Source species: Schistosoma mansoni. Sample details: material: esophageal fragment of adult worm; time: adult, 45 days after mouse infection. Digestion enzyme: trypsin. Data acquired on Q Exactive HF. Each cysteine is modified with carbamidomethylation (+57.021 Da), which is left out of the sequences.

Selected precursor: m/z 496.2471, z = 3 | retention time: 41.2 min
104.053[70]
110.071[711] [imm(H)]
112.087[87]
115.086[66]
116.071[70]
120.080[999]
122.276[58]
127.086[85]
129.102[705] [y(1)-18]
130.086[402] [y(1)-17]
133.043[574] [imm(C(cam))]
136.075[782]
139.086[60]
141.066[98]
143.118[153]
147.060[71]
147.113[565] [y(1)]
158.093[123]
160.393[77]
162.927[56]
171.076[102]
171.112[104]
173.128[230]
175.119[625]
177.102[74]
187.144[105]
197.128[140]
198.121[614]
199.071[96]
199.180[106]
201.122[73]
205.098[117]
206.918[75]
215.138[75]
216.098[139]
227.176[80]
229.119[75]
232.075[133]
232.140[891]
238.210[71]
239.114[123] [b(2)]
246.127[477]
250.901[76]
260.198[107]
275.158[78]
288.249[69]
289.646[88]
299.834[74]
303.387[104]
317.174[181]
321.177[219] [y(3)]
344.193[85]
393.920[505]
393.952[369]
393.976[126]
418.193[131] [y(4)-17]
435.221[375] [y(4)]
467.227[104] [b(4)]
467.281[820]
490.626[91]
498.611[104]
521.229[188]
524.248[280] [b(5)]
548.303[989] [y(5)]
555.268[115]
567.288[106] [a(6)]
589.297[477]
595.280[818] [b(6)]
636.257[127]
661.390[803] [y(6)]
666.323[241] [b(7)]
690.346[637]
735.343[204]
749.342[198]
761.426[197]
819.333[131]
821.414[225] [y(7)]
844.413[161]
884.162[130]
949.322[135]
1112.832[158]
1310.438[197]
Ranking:
1) HTLDGAACLLNSSK	confident
Elemental formula: C61H103N19O22S
Precursor error: -3.4 ppm
Bond coverage: 10 of 13
Protein match: Mps one binder kinase activator-like 3 (Mob1 homolog 3) (Mob3) (A0A3Q0KK46)
Neutral mass: 1485.719 Da